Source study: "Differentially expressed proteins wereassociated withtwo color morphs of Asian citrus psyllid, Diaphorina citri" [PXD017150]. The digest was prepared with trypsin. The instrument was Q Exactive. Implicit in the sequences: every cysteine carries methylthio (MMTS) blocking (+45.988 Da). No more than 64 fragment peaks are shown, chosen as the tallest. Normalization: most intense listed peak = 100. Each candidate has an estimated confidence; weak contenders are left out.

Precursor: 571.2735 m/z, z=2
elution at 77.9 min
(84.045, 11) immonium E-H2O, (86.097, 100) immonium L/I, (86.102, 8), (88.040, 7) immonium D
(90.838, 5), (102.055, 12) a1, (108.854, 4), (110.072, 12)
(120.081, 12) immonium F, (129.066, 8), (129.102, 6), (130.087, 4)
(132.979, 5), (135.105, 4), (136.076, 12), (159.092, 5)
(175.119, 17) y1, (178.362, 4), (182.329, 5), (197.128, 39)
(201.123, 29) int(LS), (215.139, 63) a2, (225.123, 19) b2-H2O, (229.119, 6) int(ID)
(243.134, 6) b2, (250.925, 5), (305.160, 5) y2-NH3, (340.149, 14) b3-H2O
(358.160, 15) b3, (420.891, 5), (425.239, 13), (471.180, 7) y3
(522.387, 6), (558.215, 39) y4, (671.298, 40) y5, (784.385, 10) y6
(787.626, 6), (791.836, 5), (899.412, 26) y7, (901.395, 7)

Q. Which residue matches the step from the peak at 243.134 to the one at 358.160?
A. The peaks are 115.026 apart, matching aspartate (D) with residue mass 115.027.

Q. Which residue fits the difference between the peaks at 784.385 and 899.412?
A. Gap: 115.027 | Match: aspartate (D) | Residue mass: 115.027

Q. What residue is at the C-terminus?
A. Residue: arginine (R).

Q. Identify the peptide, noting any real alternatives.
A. {"EIDILSCFR": "99%"}

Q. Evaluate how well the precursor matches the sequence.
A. Calculated m/z: 571.2727; error: +1.5 ppm.

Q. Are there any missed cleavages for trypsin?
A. Missed sites: 0.

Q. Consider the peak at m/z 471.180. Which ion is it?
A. mz=471.180; ion=y3; description=the last 3 residues (CFR), charge 1+

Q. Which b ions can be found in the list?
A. b2 and b3.